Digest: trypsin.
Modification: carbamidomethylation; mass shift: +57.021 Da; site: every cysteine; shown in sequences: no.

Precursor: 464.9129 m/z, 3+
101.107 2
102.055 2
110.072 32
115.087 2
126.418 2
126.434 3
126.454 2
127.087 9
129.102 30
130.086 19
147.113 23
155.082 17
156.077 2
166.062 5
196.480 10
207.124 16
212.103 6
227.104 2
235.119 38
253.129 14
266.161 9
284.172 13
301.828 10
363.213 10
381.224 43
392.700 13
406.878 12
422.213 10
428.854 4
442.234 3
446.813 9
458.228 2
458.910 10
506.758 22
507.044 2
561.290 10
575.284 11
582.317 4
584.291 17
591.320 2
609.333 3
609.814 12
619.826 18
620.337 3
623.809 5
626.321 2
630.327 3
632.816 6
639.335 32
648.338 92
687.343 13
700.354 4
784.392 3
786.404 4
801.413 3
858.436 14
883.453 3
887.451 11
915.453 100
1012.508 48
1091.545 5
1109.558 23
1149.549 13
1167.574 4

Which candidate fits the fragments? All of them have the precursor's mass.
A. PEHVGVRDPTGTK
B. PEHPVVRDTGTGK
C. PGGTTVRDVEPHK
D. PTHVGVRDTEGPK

C, PGGTTVRDVEPHK. Matches (b and y ions) = 4 for A, 4 for B, 17 for C and 6 for D.

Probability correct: 99%
Explained peaks: immonium K = 101.107, immonium E = 102.055, immonium H = 110.072, a(2) = 127.087, y(1)-H2O = 129.102, y(1)-NH3 = 130.086, y(1) = 147.113, b(2) = 155.082, int PH-CO = 207.124, b(3) = 212.103, int EP = 227.104, int PH = 235.119, y(2)-H2O = 266.161, y(2) = 284.172, y(3)-H2O = 363.213, y(3) = 381.224, b(8)++ = 392.700, b(9)++ = 442.234, p-H2O+++ = 458.910, b(10)++ = 506.758, y(10)-H2O++ = 582.317, y(10)++ = 591.320, y(5) = 609.333, y(11)++ = 619.826, b(12)++ = 623.809, y(12)-H2O++ = 639.335, y(12)++ = 648.338, b(8) = 784.392, b(9) = 883.453, b(10) = 1012.508, b(11)-H2O = 1091.545, b(11) = 1109.558